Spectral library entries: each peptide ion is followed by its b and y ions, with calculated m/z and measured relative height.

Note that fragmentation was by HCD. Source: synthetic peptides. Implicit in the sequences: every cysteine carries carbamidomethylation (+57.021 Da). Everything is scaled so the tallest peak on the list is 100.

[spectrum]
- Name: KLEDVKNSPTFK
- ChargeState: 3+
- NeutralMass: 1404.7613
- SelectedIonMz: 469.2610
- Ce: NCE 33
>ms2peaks
* 147.113 -> 31 (y1)
* 242.186 -> 7 (b2)
* 246.644 -> 5 (y4++)
* 290.160 -> 1 (y5++)
* 294.181 -> 33 (y2)
* 371.229 -> 9 (b3)
* 395.229 -> 11 (y3)
* 411.229 -> 27 (y7++)
* 457.751 -> 4 (b8++)
* 460.764 -> 31 (y8++)
* 486.256 -> 44 (b4)
* 492.282 -> 59 (y4)
* 518.277 -> 7 (y9++)
* 556.801 -> 1 (b10++)
* 579.314 -> 42 (y5)
* 582.798 -> 13 (y10++)
* 585.324 -> 19 (b5)
* 630.335 -> 2 (b11++)
* 639.340 -> 22 (y11++)
* 693.357 -> 100 (y6)
* 713.419 -> 7 (b6)
* 821.452 -> 23 (y7)
* 827.462 -> 1 (b7)
* 914.494 -> 2 (b8)
* 920.520 -> 5 (y8)
* 1035.547 -> 10 (y9)
* 1164.589 -> 2 (y10)

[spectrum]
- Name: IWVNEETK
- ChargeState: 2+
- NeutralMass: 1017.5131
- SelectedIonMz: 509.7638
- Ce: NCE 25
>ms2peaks
* 147.113 -> 1 (y1)
* 248.160 -> 5 (y2)
* 300.171 -> 42 (b2)
* 360.182 -> 1 (y6++)
* 377.203 -> 1 (y3)
* 399.239 -> 3 (b3)
* 453.222 -> 8 (y7++)
* 506.246 -> 2 (y4)
* 513.282 -> 1 (b4)
* 620.289 -> 21 (y5)
* 642.325 -> 1 (b5)
* 719.357 -> 100 (y6)
* 771.367 -> 1 (b6)
* 872.415 -> 1 (b7)
* 905.436 -> 30 (y7)

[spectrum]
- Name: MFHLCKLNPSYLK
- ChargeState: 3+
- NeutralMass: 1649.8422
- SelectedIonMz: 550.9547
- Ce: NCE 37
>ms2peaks
* 147.113 -> 77 (y1)
* 260.197 -> 35 (y2)
* 279.116 -> 5 (b2)
* 304.176 -> 20 (y5++)
* 361.198 -> 6 (y6++)
* 409.196 -> 3 (b6++)
* 416.175 -> 90 (b3)
* 423.260 -> 23 (y3)
* 465.738 -> 6 (b7++)
* 481.787 -> 4 (y8++)
* 510.292 -> 24 (y4)
* 522.760 -> 3 (b8++)
* 529.259 -> 23 (b4)
* 561.802 -> 11 (y9++)
* 571.286 -> 2 (b9++)
* 607.345 -> 100 (y5)
* 614.802 -> 6 (b10++)
* 618.344 -> 8 (y10++)
* 686.874 -> 12 (y11++)
* 689.290 -> 18 (b5)
* 696.334 -> 3 (b11++)
* 721.388 -> 36 (y6)
* 760.408 -> 4 (y12++)
* 817.385 -> 10 (b6)
* 834.472 -> 21 (y7)
* 930.469 -> 7 (b7)
* 962.567 -> 10 (y8)
* 1044.512 -> 6 (b8)
* 1122.598 -> 13 (y9)
* 1235.682 -> 6 (y10)

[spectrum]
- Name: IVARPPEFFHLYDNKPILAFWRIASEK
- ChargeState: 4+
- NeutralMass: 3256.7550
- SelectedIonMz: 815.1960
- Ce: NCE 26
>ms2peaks
* 147.113 -> 28 (y1)
* 213.160 -> 13 (b2)
* 276.155 -> 4 (y2)
* 363.187 -> 13 (y3)
* 440.298 -> 8 (b4)
* 455.761 -> 4 (b8++)
* 529.295 -> 4 (b9++)
* 567.291 -> 4 (b14+++)
* 597.825 -> 100 (b10++)
* 610.843 -> 7 (y10++)
* 642.340 -> 8 (b16+++)
* 654.367 -> 72 (b11++)
* 680.035 -> 16 (b17+++)
* 688.714 -> 11 (y17+++)
* 703.410 -> 4 (y6)
* 715.911 -> 41 (y12++)
* 717.730 -> 14 (b18+++)
* 734.400 -> 35 (y18+++)
* 735.898 -> 22 (b12++)
* 741.409 -> 11 (b19+++)
* 763.446 -> 18 (b7)
* 783.423 -> 21 (y19+++)
* 790.432 -> 8 (b20+++)
* 793.412 -> 33 (b13++)
* 832.446 -> 19 (y20+++)
* 836.980 -> 19 (y14++)
* 850.433 -> 12 (b14++)
* 889.489 -> 9 (y7)
* 894.494 -> 24 (y15++)
* 910.515 -> 11 (b8)
* 914.481 -> 30 (b15++)
* 940.162 -> 6 (y23+++)
* 965.866 -> 7 (b24+++)
* 976.025 -> 70 (y16++)
* 1032.568 -> 44 (y17++)
* 1036.557 -> 14 (y8)
* 1037.890 -> 17 (b26+++)
* 1057.583 -> 38 (b9)
* 1107.595 -> 16 (y9)
* 1220.679 -> 11 (y10)
* 1430.815 -> 12 (y12)

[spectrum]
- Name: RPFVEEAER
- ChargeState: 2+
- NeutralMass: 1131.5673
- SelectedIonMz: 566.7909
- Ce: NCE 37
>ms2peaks
* 175.119 -> 100 (y1)
* 250.653 -> 1 (b4++)
* 254.161 -> 9 (b2)
* 304.162 -> 3 (y2)
* 315.174 -> 1 (b5++)
* 375.199 -> 33 (y3)
* 379.695 -> 3 (b6++)
* 401.230 -> 3 (b3)
* 415.214 -> 1 (b7++)
* 440.214 -> 1 (y7++)
* 479.735 -> 1 (b8++)
* 488.740 -> 15 (y8++)
* 500.298 -> 7 (b4)
* 504.241 -> 18 (y4)
* 629.341 -> 17 (b5)
* 633.284 -> 10 (y5)
* 732.352 -> 14 (y6)
* 758.383 -> 23 (b6)
* 829.420 -> 12 (b7)
* 879.421 -> 16 (y7)
* 958.463 -> 18 (b8)
* 976.473 -> 52 (y8)

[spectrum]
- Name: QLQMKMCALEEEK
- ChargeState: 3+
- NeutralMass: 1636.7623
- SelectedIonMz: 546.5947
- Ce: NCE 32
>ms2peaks
* 147.113 -> 95 (y1)
* 242.150 -> 45 (b2)
* 276.155 -> 94 (y2)
* 324.166 -> 12 (y5++)
* 359.685 -> 2 (y6++)
* 370.208 -> 11 (b3)
* 380.696 -> 3 (b6++)
* 405.198 -> 48 (y3)
* 439.700 -> 10 (y7++)
* 496.230 -> 2 (b8++)
* 505.220 -> 10 (y8++)
* 534.241 -> 100 (y4)
* 569.268 -> 100 (y9++)
* 634.788 -> 84 (y10++)
* 647.325 -> 97 (y5)
* 681.814 -> 5 (b11++)
* 698.817 -> 30 (y11++)
* 718.362 -> 85 (y6)
* 746.336 -> 5 (b12++)
* 755.359 -> 17 (y12++)
* 760.384 -> 7 (b6)
* 878.392 -> 83 (y7)
* 991.452 -> 7 (b8)
* 1009.433 -> 72 (y8)
* 1137.528 -> 19 (y9)
* 1268.568 -> 5 (y10)

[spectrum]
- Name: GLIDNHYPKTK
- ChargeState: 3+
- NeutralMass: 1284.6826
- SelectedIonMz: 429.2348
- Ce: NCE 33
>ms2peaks
* 147.113 -> 30 (y1)
* 171.113 -> 30 (b2)
* 248.160 -> 27 (y2)
* 284.197 -> 2 (b3)
* 376.255 -> 6 (y3)
* 387.219 -> 17 (y6++)
* 444.240 -> 29 (y7++)
* 473.308 -> 41 (y4)
* 501.754 -> 61 (y8++)
* 558.296 -> 100 (y9++)
* 636.372 -> 22 (y5)
* 650.326 -> 3 (b6)
* 773.430 -> 6 (y6)
* 887.473 -> 3 (y7)
* 1002.500 -> 5 (y8)

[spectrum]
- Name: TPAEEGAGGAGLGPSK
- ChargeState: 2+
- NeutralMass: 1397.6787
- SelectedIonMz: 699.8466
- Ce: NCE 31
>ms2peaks
* 147.113 -> 20 (y1)
* 199.108 -> 62 (b2)
* 270.145 -> 47 (b3)
* 331.198 -> 23 (y3)
* 388.219 -> 57 (y4)
* 399.187 -> 41 (b4)
* 501.303 -> 10 (y5)
* 528.230 -> 28 (b5)
* 558.325 -> 23 (y6)
* 629.362 -> 6 (y7)
* 649.323 -> 100 (y15++)
* 656.289 -> 13 (b7)
* 686.383 -> 16 (y8)
* 743.405 -> 54 (y9)
* 814.442 -> 23 (y10)
* 871.463 -> 91 (y11)
* 1000.506 -> 59 (y12)
* 1129.548 -> 38 (y13)
* 1200.585 -> 42 (y14)